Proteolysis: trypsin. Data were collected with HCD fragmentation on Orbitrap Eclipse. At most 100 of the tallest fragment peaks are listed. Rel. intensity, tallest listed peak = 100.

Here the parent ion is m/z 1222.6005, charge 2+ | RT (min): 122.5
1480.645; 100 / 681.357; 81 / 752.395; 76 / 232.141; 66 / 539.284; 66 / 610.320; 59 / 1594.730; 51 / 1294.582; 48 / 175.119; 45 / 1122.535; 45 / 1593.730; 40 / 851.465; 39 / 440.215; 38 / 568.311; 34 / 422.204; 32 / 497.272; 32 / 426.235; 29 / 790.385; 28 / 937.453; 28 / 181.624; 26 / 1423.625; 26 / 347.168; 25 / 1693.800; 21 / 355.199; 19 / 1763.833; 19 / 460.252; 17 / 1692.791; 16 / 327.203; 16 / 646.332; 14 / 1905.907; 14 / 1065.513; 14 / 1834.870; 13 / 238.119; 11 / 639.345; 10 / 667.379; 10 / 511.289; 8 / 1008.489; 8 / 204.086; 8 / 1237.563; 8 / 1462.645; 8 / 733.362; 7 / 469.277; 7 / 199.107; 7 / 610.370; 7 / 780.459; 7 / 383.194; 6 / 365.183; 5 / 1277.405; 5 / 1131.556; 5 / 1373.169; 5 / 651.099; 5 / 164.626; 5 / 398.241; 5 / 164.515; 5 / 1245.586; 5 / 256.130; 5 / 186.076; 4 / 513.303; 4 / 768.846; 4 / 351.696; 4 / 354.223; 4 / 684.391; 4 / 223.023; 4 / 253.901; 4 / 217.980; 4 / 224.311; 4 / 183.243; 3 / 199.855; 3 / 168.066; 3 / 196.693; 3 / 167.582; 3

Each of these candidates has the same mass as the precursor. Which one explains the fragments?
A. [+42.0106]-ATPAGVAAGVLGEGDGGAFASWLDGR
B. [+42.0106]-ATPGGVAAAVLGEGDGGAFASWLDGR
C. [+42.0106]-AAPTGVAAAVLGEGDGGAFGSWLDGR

C.

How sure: 99%
Fragment ions: 175.119 y1, 199.107 int PT, 232.141 y2, 238.119 int PTG-H2O, 256.130 int PTG, 347.168 y3, 355.199 a4, 365.183 b4-H2O, 383.194 b4, 422.204 b5-H2O, 426.235 int PTGVA, 440.215 b5, 460.252 y4, 497.272 int PTGVAA, 511.289 a6, 539.284 b6, 610.320 b7, 646.332 y5, 681.357 b8, 733.362 y6, 752.395 b9, 790.385 y7, 851.465 b10, 937.453 y8, 1008.489 y9, 1065.513 y10, 1122.535 y11, 1237.563 y12, 1294.582 y13, 1423.625 y14, 1462.645 y15-H2O, 1480.645 y15, 1593.730 y16, 1594.730 y16 13C, 1692.791 y17, 1693.800 y17 13C, 1763.833 y18, 1834.870 y19, 1905.907 y20